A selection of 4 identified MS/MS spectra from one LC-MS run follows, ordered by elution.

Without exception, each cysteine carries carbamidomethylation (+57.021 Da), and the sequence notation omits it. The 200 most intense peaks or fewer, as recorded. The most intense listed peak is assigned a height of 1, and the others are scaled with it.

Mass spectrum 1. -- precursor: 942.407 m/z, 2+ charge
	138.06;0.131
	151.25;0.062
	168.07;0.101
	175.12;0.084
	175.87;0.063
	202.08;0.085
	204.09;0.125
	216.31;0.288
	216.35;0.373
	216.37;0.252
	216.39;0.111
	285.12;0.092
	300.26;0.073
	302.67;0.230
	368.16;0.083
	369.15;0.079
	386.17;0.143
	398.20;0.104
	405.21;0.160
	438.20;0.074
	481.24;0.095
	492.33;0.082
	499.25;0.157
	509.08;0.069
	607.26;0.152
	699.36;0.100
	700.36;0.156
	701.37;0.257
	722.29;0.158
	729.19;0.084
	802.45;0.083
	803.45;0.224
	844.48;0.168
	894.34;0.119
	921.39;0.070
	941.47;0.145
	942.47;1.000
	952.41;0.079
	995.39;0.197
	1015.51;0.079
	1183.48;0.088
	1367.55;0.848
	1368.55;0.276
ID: ISNTTPSSTTGDDSDTER, probability 90%
Interpreted peaks: y13 at 1367.55, y13 isotope at 1368.55, y9 at 995.39, y3 at 405.21, y6 at 722.29, b5-H2O at 499.25, y5 at 607.26, y8 at 894.34, b4-H2O at 398.20, y11 at 1183.48, y1 at 175.12

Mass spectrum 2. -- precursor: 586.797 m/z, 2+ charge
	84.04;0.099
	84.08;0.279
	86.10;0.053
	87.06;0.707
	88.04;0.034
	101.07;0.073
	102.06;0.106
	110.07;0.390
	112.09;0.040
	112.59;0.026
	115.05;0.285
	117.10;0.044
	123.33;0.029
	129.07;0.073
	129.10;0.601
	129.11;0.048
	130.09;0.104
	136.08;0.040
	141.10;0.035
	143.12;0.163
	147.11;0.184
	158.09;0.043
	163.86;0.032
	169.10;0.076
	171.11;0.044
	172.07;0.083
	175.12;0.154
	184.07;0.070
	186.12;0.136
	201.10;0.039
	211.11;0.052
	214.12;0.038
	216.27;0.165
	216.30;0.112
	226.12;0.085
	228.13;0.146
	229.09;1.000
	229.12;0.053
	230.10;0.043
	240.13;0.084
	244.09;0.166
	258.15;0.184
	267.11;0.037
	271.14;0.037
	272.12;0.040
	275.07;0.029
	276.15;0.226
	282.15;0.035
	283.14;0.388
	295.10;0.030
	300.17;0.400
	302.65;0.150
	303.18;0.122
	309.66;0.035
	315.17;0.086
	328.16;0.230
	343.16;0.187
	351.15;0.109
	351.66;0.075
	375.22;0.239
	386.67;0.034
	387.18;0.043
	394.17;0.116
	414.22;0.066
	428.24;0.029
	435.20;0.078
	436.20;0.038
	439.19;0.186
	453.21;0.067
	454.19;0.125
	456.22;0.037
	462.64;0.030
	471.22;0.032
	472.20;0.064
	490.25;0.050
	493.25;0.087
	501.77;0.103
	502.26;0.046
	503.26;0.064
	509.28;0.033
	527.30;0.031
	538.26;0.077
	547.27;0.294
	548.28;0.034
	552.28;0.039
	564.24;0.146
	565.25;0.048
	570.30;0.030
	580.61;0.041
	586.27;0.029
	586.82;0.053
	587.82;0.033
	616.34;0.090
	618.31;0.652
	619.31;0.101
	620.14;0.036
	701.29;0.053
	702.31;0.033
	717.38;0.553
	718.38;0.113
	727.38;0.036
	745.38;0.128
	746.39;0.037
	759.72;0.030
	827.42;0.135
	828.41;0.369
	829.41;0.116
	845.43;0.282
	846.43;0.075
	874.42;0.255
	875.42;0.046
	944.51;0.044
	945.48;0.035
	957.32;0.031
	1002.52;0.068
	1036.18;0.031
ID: GGNVQVAGDVEK, probability 99%
Interpreted peaks: b3 at 229.09, a2 at 87.06, y6 at 618.31, y1-H2O at 129.10, y7 at 717.38, a4 at 300.17, y8-NH3 at 828.41, y5 at 547.27, b2 at 115.05, y8 at 845.43, immonium K-NH3 at 84.08, y3 at 375.22, b4 at 328.16, y2 at 276.15, internal-VAGD at 343.16, b5-NH3 at 439.19, y1 at 147.11, y2-H2O at 258.15, internal-AGD at 244.09, internal-VQ at 228.13, internal-NV-CO at 186.12, y8-H2O at 827.42, y8-NH3 isotope at 829.41, y7 isotope at 718.38, immonium E at 102.06, y1-NH3 at 130.09, y6 isotope at 619.31, immonium E-H2O at 84.04, internal-GN at 172.07, b6-NH3 at 538.26, y8 isotope at 846.43, immonium Q at 101.07, internal-AG at 129.07, y8-H2O++ at 414.22, internal-VE at 229.12, internal-VE-H2O at 211.11, y4 at 490.25, y9 at 944.51, b3 isotope at 230.10, internal-GDV at 272.12, a3 at 201.10, internal-NV at 214.12, b5 at 456.22, internal-GNV at 271.14, y6++ at 309.66, immonium D at 88.04, y5 isotope at 548.28
Probable co-eluting peptide: AVKEELAEQR (2+, m/z 586.82): b2 at 171.11, y1 at 175.12, y2 at 303.18, y4 at 503.26, y5 at 616.34, y6 at 745.38, y7 at 874.42, y8 at 1002.52

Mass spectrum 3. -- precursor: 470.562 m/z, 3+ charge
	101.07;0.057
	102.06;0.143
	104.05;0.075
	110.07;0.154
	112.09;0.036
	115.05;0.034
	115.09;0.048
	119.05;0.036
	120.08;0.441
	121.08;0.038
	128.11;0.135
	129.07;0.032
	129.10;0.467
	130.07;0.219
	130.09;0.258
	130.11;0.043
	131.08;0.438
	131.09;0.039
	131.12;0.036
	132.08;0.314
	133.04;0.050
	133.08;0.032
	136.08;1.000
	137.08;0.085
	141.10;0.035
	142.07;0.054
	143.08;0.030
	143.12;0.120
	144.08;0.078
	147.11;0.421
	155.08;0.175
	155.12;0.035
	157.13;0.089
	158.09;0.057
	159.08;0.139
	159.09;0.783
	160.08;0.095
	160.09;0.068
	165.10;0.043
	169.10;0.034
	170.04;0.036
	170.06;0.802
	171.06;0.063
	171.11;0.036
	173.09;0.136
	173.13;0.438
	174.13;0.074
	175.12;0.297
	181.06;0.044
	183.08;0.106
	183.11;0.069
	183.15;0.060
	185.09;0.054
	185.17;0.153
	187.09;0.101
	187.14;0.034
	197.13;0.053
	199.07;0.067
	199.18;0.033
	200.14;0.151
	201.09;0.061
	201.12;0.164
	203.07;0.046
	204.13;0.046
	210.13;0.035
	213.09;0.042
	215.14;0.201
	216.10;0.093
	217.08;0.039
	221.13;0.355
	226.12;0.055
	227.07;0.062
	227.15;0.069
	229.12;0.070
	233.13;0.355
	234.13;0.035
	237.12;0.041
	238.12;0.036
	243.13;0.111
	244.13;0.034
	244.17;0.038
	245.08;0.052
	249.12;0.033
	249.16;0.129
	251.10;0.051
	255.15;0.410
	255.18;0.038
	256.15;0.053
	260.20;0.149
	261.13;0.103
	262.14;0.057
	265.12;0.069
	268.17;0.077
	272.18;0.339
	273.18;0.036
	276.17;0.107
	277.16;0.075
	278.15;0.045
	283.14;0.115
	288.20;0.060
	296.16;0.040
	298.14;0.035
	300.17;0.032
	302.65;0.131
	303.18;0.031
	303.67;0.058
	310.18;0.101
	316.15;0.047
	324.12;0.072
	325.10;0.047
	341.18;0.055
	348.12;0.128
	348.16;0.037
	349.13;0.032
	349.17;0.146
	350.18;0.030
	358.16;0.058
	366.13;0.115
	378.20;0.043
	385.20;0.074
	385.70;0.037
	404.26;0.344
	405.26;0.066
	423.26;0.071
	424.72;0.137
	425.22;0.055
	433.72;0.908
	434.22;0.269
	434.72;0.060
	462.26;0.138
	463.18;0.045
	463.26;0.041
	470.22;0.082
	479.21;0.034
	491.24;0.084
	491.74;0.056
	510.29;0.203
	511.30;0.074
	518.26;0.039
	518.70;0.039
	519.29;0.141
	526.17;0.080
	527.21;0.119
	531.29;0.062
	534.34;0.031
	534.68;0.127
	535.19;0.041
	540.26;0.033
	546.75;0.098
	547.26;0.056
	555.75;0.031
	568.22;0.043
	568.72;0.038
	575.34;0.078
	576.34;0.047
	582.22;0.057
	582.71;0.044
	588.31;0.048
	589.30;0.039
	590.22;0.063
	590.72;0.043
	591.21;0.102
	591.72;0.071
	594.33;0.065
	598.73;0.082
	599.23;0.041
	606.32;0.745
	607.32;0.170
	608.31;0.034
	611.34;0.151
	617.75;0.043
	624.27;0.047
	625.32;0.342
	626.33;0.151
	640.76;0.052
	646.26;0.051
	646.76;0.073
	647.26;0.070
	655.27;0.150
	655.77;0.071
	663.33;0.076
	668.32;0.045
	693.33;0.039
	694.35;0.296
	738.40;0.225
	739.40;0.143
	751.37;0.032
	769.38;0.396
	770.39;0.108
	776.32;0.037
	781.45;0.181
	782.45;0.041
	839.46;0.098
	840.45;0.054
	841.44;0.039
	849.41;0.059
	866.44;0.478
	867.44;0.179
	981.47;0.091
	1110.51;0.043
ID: WLEDPYSDKTR, probability 99%
Interpreted peaks: immonium Y at 136.08, y7++ at 433.72, immonium W at 159.09, y5 at 606.32, y7 at 866.44, y6 at 769.38, y3 at 404.26, a2 at 272.18, y1 at 175.12, y7++ isotope at 434.22, y7 isotope at 867.44, y5 isotope at 607.32, immonium E at 102.06, y4 at 519.29, y7-H2O++ at 424.72, internal-YSD-H2O at 348.12, internal-YSD at 366.13, y6 isotope at 770.39, y2 at 276.17, y9-H2O++ at 546.75, y8 at 981.47, immonium Y isotope at 137.08, y8++ at 491.24, y6++ at 385.20, immonium W isotope at 160.09, y3 isotope at 405.26, y7++ 2nd isotope at 434.72, y7-NH3 at 849.41, internal-LED at 358.16, y5++ at 303.67, y1-NH3 at 158.09, y9-H2O++ isotope at 547.26, y8++ isotope at 491.74, y7-H2O++ isotope at 425.22, y5-H2O at 588.31, internal-DPYS at 463.18, y9 at 1110.51, y5-NH3 at 589.30, y6++ isotope at 385.70, internal-PYS at 348.16, immonium R-NH3 at 112.09, a2 isotope at 273.18, y6-H2O at 751.37, internal-YSD-H2O isotope at 349.13, b2 at 300.17, y9++ at 555.75
Probable co-eluting peptide: SAGITSLYK (2+, m/z 470.26): y1 at 147.11, b2 at 159.08, b3 at 216.10, y2 at 310.18, y3 at 423.26, y4 at 510.29, y5 at 611.34, y7 at 781.45

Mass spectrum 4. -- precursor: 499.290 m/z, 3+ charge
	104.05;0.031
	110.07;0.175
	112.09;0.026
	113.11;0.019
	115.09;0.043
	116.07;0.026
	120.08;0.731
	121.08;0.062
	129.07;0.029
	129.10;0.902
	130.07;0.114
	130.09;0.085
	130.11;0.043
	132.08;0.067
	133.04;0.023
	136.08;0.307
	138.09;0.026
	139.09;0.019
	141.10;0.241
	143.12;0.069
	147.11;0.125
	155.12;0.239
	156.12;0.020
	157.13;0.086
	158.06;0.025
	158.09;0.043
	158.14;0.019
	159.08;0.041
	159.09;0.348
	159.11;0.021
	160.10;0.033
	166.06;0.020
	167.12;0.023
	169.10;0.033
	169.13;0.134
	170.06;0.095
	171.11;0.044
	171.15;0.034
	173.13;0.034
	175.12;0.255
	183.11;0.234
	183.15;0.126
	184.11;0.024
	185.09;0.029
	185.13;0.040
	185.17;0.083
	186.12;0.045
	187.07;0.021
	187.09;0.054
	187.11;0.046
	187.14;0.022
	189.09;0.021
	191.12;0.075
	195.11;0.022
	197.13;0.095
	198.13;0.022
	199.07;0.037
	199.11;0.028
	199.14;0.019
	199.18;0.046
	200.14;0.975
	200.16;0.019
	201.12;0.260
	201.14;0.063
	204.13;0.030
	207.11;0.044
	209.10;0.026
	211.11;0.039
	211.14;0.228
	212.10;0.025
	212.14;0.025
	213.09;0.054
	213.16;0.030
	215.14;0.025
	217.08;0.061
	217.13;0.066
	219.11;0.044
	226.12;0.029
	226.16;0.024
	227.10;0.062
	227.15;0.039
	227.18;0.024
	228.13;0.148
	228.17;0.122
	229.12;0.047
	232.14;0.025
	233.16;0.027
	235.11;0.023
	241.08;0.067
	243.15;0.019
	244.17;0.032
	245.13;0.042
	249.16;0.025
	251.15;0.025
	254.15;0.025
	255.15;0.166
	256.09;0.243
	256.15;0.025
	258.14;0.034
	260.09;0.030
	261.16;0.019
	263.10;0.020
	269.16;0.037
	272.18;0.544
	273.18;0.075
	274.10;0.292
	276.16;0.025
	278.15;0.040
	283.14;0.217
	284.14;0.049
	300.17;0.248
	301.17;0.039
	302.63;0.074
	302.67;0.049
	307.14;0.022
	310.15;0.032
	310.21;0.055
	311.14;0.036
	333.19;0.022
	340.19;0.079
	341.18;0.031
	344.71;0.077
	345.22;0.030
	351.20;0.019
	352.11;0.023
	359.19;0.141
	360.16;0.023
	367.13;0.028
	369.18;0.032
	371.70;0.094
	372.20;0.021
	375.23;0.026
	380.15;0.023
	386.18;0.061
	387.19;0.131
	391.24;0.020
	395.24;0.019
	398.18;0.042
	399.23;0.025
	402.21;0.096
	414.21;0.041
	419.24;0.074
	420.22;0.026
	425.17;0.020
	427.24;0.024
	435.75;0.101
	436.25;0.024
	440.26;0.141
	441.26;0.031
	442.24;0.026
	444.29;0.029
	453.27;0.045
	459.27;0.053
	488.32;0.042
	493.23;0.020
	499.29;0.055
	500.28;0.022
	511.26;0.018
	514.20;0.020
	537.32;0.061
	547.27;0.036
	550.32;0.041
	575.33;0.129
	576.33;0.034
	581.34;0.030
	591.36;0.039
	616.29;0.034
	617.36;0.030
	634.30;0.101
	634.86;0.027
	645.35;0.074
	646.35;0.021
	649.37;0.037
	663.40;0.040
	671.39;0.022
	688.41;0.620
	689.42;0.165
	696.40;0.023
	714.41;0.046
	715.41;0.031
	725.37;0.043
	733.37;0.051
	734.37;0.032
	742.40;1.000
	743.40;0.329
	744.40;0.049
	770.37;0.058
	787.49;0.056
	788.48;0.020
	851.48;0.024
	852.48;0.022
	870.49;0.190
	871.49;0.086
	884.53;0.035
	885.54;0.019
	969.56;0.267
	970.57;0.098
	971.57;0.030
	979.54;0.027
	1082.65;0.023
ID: NIWIVKPWNLGR, probability 99%
Interpreted peaks: y6 at 742.40, a2 at 200.14, immonium W at 159.09, y6 isotope at 743.40, y8 at 969.56, y1 at 175.12, y7 at 870.49, b2 at 228.13, y7++ at 435.75, y8 isotope at 970.57, y6++ at 371.70, y7 isotope at 871.49, y5 at 645.35, a2 isotope at 201.14, prec+++ at 499.29, y4 at 459.27, y6 2nd isotope at 744.40, y1-NH3 at 158.09, y6-NH3 at 725.37, internal-PWN at 398.18, b3 at 414.21, b2-NH3 at 211.11, immonium W isotope at 160.10, y8 2nd isotope at 971.57, y10++ at 634.86, immonium R-NH3 at 112.09, y4-NH3 at 442.24, y2 at 232.14, y7++ isotope at 436.25, y7-NH3++ at 427.24, y9 at 1082.65, y6++ isotope at 372.20, y5 isotope at 646.35, internal-PWNL at 511.26

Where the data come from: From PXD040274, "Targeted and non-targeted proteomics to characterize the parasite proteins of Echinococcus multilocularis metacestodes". Origin (species): Echinococcus multilocularis. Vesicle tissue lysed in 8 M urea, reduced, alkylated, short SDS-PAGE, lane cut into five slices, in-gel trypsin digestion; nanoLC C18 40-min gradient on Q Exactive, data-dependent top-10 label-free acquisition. The sample: material: metacestode vesicle tissue; method: nanoLC C18, Q Exactive, data-dependent label-free. The peptides result from digestion with trypsin. Fragmentation: HCD.